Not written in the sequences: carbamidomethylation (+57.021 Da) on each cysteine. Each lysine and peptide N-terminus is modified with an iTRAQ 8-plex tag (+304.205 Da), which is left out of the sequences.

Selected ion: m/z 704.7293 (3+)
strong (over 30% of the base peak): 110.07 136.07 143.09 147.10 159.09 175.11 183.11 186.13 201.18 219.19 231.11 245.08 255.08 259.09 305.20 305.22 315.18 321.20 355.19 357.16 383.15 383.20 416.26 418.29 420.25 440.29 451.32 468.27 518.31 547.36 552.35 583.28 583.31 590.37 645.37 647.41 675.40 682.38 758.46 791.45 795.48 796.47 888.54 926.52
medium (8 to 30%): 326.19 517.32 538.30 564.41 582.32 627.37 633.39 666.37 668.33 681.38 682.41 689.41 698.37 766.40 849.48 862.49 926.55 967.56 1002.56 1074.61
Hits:
1. YN[Deamidated]VLMIADEIQTGLAR (prob. 0.70)
Observed mass: 2111.166 Da
Peak labels: a1 (440.29), b1 (468.27), y5 (517.32), b2 (583.31), y6 (645.37), b3 (682.38), y7 (758.46)

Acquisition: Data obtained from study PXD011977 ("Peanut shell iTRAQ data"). The material is from Arachis hypogaea. Sample conditions: run type: fraction series; material: shell; extract: high-pH reversed-phase peptide fraction; itraq channels: mixed treatment conditions. Protease for the digest: trypsin. The spectra were recorded on TripleTOF 5600.